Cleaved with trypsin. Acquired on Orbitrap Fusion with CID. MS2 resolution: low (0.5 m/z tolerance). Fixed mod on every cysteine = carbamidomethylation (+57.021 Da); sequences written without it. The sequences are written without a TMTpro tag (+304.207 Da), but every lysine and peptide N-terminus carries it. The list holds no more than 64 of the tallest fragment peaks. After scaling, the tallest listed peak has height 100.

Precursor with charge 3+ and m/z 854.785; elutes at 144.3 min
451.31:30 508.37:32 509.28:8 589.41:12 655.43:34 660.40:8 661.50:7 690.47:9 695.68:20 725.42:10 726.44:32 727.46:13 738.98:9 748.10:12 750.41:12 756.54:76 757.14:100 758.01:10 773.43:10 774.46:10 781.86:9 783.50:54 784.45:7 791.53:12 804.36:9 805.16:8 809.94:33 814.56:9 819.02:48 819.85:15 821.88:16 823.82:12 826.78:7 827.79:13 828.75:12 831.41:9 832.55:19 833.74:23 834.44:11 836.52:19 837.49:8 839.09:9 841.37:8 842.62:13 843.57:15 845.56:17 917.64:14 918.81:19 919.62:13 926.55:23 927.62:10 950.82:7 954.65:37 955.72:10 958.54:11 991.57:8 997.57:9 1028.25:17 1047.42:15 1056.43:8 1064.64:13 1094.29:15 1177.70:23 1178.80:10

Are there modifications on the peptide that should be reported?
Yes, the peptide bears oxidation on M16.

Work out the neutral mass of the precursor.
Taking the proton mass 1.00728 off the m/z and then multiplying by 3 gives 2561.333 Da.

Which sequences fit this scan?
ELLQEFIDSDAAAEAM(ox)GK (almost certain)

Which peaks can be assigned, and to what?
y1	451.31
y2	508.37
y3	655.43
y4	726.44
y6	926.55
y7	997.57
b3	660.40
b5	917.64
b6	1064.64
b7	1177.70
b9²⁺	690.47
b10²⁺	748.10
b11²⁺	783.50
b12²⁺	819.02
b15²⁺	954.65
b16²⁺	1028.25
b12-H2O²⁺	809.94
y2 M+1	509.28
y4 M+1	727.46
y6 M+1	927.62
b7 M+1	1178.80

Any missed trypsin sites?
There are none.

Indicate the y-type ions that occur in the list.
y1, y2, y3, y4, y6 and y7.

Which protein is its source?
Mammaglobin-B (SCGB2A1, O75556), residues 44 to 61.